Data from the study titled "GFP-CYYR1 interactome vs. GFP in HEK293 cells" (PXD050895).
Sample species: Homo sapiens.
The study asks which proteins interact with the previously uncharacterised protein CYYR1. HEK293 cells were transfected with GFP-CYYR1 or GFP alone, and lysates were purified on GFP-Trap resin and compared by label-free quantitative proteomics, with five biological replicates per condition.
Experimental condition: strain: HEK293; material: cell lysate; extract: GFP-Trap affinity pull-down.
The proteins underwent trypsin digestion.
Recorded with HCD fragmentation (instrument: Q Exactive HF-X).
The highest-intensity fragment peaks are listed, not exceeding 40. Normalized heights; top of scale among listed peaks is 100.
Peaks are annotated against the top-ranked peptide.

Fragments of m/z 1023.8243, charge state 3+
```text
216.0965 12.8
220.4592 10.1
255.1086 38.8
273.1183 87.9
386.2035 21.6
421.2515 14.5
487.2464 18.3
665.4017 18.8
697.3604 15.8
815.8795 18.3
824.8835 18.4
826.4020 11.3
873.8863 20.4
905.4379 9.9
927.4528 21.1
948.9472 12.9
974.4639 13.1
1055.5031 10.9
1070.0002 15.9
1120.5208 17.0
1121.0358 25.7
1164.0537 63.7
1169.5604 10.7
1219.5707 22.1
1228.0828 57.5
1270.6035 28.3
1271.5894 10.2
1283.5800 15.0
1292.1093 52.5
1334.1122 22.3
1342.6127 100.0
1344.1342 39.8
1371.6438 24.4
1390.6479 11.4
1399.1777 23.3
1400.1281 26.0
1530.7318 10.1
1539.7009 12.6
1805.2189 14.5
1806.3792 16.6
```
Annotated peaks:
- 421.25: y3+
- 697.36: y5+
- 826.40: y6+
- 927.45: y7+
- 1055.50: y8+
- 1169.56: y9+
- 1270.60: y10+
- 1371.64: y11+
- 905.44: y15++
- 948.95: y16++
- 1070.00: y18++
- 1120.52: y19++
- 1164.05: y20++
- 1228.08: y21++
- 1292.11: y22++
- 1342.61: y23++
- 1399.18: y24++
- 273.12: b3+
- 386.20: b4+
- 487.25: b5+
- 1530.73: b14+
- 1219.57: y21-NH3++
- 1283.58: y22-NH3++
- 1334.11: y23-NH3++
- 1390.65: y24-NH3++
- 255.11: b3-H2O+
- 216.10: int(SQ)
Top hit: GSQITQQSTNQSRNPATTNQTEFERVF 0.99
Modifications: none
Molecular formula: C127H201N41O48
Calculated monoisotopic mass: 3068.4548 Da
Bond coverage: 18 of 26
Protein match: Cyclin-dependent kinase 9 (CDK9, P50750)
Order not fixed by the main ion series: G1-Q3, N10-Q11, R13-N14, P15-A16, F23-E24, R25-F27